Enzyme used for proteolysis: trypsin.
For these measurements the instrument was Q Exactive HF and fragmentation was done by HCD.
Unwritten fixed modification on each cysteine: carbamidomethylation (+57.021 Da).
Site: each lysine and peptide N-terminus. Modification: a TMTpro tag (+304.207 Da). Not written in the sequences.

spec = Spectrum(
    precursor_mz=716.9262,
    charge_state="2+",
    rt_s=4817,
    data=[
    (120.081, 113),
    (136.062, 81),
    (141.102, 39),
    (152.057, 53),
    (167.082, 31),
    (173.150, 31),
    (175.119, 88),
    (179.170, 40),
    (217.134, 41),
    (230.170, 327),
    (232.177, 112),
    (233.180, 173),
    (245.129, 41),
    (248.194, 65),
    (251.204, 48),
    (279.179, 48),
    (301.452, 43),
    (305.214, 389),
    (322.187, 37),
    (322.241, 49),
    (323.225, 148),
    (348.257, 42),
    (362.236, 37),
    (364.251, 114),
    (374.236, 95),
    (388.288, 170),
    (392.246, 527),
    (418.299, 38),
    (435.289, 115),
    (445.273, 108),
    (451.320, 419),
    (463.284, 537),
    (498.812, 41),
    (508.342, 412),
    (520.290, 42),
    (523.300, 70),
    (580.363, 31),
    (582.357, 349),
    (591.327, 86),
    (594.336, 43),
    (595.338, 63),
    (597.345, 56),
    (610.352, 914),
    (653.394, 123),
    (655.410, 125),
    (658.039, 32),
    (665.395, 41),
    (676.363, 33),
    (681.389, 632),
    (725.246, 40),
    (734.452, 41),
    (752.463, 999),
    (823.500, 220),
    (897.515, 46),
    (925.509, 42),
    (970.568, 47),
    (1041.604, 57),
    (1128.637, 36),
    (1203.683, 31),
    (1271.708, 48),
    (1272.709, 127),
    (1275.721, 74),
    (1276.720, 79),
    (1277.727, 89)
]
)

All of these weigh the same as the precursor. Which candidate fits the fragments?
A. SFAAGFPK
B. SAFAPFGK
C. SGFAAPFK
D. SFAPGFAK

Final answer: B, SAFAPFGK. Per candidate, the matched b and y ions number 7 for A, 12 for B, 3 for C and 5 for D.

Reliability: 99%
Explained peaks: 752.463 = y4; 610.352 = b3; 681.389 = b4; 463.284 = b2; 392.246 = b1; 451.320 = y1; 508.342 = y2; 305.214 = cleaved tag; 582.357 = a3; 823.500 = y5; 655.410 = y3; 653.394 = a4; 435.289 = a2; 364.251 = a1; 120.081 = Imm-F; 445.273 = b2-18; 1041.604 = y7; 970.568 = y6; 897.515 = a6; 925.509 = b6; 217.134 = internal PF-28; 245.129 = internal PF; 734.452 = y4-18